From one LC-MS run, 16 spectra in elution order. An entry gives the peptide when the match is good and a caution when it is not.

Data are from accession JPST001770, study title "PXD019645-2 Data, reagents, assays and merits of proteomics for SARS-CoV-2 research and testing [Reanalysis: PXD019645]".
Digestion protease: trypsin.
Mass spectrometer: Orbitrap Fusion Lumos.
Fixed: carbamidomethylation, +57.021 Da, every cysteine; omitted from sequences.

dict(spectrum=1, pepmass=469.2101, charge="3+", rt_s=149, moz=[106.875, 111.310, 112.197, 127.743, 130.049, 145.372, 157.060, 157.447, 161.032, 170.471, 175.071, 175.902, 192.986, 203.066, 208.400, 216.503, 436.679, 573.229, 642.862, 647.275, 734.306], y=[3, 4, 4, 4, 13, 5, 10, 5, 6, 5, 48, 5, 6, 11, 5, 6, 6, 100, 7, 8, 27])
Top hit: no confident match

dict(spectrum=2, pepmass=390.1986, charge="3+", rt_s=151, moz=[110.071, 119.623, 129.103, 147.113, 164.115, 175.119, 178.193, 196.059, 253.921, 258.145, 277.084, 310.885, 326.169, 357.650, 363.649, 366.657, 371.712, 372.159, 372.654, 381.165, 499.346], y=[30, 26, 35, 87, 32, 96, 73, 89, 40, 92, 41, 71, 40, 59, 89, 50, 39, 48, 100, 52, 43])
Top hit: not identified

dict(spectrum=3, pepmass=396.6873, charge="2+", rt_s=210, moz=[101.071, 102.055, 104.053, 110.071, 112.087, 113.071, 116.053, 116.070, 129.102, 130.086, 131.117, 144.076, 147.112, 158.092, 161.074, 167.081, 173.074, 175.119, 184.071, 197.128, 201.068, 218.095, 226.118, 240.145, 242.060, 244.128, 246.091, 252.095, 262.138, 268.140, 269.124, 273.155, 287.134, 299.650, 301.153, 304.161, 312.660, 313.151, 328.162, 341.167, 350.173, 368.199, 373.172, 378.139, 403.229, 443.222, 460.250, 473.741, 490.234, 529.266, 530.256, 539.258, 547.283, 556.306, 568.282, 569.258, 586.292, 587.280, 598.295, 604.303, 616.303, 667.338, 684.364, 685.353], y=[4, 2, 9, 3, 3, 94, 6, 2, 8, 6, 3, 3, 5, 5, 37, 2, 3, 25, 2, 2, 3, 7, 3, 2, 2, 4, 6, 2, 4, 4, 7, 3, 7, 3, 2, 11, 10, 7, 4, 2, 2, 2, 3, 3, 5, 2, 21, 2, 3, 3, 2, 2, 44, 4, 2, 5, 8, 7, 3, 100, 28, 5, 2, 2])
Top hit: none found

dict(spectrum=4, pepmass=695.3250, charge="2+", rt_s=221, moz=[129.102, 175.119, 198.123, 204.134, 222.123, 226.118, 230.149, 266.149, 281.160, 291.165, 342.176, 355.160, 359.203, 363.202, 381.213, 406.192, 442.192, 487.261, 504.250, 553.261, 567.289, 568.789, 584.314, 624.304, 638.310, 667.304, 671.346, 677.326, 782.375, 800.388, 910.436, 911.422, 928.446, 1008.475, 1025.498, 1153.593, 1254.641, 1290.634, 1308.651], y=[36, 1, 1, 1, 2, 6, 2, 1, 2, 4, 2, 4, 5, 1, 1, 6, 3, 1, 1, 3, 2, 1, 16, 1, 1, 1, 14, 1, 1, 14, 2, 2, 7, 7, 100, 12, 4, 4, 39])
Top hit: none found

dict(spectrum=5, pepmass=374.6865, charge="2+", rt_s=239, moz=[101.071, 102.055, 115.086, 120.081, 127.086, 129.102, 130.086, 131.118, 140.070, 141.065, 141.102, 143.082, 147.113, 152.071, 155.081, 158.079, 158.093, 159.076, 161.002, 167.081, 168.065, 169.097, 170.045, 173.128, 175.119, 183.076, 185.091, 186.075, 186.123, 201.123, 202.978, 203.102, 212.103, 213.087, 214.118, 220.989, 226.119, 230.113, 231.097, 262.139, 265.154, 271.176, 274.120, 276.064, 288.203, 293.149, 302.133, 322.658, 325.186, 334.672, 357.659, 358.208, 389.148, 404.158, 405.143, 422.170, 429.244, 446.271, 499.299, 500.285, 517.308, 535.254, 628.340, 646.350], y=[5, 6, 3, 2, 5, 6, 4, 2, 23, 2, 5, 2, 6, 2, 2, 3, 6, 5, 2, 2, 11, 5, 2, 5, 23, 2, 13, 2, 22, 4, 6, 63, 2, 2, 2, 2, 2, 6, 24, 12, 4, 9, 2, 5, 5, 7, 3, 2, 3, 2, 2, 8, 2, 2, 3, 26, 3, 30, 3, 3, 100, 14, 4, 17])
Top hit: AAALCDK 0.70
Ion assignments: y1 at 147.113 | y2 at 262.139 | y3 at 422.170 | y4 at 535.254 | b2 at 143.082 | b3 at 214.118 | y1-H2O at 129.102 | y1-NH3 at 130.086 | y3-H2O at 404.158 | y3-NH3 at 405.143 | a2 at 115.086 | a3 at 186.123

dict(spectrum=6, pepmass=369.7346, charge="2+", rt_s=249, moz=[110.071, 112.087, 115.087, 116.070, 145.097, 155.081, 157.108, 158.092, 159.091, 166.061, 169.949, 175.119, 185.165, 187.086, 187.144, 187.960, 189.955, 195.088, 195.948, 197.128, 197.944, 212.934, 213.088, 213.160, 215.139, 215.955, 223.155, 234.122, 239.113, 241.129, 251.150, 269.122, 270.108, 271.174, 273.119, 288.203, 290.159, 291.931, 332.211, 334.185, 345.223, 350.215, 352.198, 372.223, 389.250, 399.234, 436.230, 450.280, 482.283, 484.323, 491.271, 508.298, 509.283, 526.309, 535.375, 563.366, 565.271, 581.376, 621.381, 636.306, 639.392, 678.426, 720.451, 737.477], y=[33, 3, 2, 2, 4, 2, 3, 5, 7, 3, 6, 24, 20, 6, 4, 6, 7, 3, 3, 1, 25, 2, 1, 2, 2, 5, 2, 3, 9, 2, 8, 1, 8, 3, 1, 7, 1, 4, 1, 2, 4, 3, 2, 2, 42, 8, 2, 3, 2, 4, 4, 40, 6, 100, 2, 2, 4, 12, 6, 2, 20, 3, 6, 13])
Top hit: none found

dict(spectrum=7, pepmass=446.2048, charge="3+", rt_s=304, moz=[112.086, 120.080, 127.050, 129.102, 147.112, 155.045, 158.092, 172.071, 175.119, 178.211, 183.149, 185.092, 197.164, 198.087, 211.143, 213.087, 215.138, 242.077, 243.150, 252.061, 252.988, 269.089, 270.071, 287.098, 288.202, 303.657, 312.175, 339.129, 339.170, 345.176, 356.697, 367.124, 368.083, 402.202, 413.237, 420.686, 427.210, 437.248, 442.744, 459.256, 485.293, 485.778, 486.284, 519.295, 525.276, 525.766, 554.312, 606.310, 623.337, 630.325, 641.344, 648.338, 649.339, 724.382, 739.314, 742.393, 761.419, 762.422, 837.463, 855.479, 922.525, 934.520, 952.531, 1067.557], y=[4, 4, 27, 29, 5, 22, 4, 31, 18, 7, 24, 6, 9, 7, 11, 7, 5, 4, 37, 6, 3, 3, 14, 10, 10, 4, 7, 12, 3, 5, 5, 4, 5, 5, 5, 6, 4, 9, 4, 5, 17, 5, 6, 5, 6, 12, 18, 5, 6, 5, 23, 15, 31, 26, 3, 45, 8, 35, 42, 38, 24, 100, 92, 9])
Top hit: unknown

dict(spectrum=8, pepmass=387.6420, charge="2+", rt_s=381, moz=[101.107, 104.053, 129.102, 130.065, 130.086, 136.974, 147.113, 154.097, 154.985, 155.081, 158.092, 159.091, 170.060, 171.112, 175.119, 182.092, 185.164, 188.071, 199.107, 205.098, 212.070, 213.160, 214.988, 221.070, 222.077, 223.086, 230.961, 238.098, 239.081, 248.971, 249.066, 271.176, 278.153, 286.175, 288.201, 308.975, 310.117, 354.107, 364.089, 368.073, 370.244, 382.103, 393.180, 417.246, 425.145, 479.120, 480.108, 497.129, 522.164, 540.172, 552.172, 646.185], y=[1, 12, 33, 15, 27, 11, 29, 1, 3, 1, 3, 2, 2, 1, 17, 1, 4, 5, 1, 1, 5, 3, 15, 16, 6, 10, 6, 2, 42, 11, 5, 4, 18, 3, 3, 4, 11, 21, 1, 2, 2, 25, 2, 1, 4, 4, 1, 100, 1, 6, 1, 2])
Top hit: no peptide assigned

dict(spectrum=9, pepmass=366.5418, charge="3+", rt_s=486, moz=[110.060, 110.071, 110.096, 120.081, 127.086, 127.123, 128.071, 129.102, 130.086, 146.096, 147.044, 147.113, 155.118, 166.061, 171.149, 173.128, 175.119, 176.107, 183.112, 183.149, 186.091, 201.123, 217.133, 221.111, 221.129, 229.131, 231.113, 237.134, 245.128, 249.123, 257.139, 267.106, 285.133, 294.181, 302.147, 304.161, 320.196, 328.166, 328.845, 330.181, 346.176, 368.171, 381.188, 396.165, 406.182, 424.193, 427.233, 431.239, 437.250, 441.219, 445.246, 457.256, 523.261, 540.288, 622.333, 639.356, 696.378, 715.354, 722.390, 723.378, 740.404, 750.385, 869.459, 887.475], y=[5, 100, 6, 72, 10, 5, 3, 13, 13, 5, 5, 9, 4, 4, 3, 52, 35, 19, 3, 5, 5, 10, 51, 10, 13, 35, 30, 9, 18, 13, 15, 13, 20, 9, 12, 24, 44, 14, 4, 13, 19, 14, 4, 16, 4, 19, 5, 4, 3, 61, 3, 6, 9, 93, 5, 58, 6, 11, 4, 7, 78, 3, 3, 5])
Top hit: LPFTVVHER 0.99
Ion assignments: y1 at 175.119 | y2 at 304.161 | y3 at 441.219 | y3^2 at 221.111 | y4 at 540.288 | y5 at 639.356 | y6 at 740.404 | y7 at 887.475 | y8^3 at 328.845 | y3-NH3 at 424.193 | y4-NH3 at 523.261 | y5-NH3 at 622.333 | y6-H2O at 722.390 | y6-NH3 at 723.378 | y7-H2O at 869.459 | a2 at 183.149 | internal TV-CO at 173.128 | internal TV-H2O at 183.112 | internal TV at 201.123 | internal PF-CO at 217.133 | internal FT-CO at 221.129 | internal FT-H2O at 231.113 | internal VH at 237.134 | internal PF at 245.128 | internal FT at 249.123 | internal HE at 267.106 | internal PFT-H2O at 328.166 | internal PFT at 346.176 | internal TVVH at 437.250 | internal PFTV at 445.246 | immonium H at 110.071 | immonium F at 120.081

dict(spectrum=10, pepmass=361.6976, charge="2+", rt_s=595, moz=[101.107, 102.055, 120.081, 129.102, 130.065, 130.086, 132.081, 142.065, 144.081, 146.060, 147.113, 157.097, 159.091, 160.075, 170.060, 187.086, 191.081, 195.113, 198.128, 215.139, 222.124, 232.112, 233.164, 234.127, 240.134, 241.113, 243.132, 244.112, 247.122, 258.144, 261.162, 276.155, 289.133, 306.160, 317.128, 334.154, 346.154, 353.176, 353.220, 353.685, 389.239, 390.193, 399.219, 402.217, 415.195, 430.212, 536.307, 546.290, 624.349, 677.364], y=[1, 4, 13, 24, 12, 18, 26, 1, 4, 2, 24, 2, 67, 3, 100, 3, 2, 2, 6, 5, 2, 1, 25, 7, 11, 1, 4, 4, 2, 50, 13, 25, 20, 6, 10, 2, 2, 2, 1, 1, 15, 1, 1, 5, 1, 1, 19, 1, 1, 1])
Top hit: unidentified

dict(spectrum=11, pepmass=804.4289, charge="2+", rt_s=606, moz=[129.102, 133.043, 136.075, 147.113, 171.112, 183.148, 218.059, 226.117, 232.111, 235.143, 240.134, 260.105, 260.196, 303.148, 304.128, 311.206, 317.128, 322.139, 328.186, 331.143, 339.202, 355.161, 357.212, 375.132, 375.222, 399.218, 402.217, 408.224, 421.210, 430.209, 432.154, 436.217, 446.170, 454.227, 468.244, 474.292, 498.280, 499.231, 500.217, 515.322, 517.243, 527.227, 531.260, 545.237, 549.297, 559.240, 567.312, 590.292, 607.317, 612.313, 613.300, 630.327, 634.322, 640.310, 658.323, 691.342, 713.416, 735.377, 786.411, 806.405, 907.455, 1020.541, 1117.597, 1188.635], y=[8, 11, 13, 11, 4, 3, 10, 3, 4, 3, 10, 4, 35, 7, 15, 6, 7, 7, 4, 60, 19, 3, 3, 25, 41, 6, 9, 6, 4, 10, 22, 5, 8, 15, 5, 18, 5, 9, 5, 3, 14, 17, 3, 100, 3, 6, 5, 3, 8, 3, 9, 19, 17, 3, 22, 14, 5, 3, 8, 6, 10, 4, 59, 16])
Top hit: no peptide assigned

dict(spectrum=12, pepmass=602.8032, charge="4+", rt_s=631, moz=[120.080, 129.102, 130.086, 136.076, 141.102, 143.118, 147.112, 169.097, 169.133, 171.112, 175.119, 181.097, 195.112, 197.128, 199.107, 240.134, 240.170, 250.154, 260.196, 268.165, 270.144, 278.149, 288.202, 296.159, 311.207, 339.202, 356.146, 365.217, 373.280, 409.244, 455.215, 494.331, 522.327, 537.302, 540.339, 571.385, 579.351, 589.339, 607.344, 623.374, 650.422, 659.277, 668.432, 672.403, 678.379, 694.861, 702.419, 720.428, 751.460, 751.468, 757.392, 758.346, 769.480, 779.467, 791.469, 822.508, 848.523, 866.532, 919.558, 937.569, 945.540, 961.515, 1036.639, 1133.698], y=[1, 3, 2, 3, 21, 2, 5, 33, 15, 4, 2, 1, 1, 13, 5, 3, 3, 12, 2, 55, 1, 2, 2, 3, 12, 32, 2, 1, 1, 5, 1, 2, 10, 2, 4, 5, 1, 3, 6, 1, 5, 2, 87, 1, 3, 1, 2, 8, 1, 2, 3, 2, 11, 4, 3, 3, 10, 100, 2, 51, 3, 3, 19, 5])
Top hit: HSSSPYVVYPSDKPFLNSDLR 0.60
Ion assignments: y1 at 175.119 | y2 at 288.202 | y8 at 961.515 | y12^2 at 694.861 | b6 at 659.277 | b7 at 758.346 | immonium F at 120.080 | immonium Y at 136.076
Looks chimeric with: APVAPTPPTLIK (2+), giving y1 at 147.112 | b2 at 169.097 | y2 at 260.196 | b3 at 268.165 | b4 at 339.202 | y3 at 373.280 | b6 at 537.302 | y5 at 571.385 | y6 at 668.432 | y7 at 769.480 | y8 at 866.532 | y9 at 937.569 | b10 at 945.540 | y10 at 1036.639 | y11 at 1133.698

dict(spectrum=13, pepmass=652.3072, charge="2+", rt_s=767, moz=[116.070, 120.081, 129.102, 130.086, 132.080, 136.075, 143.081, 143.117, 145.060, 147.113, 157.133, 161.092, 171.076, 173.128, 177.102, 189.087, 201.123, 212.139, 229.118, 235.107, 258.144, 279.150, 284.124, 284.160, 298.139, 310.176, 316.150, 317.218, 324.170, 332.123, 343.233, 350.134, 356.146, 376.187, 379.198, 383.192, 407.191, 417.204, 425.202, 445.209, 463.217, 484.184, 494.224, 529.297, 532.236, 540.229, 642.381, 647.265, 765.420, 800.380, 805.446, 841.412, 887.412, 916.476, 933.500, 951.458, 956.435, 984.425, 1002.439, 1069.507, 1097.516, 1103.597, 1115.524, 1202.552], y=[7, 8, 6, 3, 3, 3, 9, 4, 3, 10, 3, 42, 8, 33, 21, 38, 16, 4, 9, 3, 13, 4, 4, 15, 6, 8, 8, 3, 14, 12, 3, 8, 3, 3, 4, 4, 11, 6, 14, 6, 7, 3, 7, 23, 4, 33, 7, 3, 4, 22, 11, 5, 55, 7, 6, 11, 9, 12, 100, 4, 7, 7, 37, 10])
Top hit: unknown

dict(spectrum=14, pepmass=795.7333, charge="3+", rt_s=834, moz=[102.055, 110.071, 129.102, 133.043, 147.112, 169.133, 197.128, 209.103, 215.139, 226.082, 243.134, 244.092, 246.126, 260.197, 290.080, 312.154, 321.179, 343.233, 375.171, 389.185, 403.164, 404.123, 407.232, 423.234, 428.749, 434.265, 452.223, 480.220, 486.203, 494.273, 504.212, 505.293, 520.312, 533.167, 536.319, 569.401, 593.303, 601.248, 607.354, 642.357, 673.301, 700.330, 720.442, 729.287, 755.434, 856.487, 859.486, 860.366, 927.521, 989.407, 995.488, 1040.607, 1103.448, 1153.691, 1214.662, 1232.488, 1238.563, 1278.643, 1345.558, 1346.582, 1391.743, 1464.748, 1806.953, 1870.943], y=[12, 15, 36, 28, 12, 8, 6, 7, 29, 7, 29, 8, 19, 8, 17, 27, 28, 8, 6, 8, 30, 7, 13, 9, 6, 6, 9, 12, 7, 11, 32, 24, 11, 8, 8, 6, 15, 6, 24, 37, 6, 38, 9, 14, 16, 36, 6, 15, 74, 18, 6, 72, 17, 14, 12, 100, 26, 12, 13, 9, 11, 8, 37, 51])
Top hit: unknown

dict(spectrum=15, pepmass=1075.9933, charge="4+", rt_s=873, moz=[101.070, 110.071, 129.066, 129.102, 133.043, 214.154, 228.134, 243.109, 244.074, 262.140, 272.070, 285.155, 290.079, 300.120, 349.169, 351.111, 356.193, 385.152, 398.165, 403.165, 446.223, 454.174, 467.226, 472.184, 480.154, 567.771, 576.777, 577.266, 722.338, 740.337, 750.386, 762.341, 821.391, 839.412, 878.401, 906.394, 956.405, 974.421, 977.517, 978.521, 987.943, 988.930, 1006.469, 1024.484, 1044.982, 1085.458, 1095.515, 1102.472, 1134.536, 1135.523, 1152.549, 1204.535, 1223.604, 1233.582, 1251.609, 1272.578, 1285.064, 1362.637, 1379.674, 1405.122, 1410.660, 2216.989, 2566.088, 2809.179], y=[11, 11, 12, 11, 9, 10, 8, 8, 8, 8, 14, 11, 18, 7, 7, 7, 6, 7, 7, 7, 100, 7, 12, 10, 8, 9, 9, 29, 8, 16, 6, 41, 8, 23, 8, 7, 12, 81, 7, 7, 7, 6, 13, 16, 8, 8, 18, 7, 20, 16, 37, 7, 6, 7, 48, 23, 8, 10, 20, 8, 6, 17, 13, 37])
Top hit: not identified

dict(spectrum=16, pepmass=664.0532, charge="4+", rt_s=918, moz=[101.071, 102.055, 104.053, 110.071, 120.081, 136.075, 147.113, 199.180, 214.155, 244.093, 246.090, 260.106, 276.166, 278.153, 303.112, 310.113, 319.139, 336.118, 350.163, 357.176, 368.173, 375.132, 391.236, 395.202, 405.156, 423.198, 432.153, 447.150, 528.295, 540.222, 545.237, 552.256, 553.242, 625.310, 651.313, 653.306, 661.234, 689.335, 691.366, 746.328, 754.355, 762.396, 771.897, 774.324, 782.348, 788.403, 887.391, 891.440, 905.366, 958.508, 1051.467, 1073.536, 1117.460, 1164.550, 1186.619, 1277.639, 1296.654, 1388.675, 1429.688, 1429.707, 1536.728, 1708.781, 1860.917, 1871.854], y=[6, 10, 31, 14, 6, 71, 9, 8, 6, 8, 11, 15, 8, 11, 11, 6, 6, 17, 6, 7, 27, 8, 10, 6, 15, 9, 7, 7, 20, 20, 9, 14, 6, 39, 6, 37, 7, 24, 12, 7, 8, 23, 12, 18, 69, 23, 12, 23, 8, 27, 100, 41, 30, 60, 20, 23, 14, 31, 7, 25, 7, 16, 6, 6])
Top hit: unidentified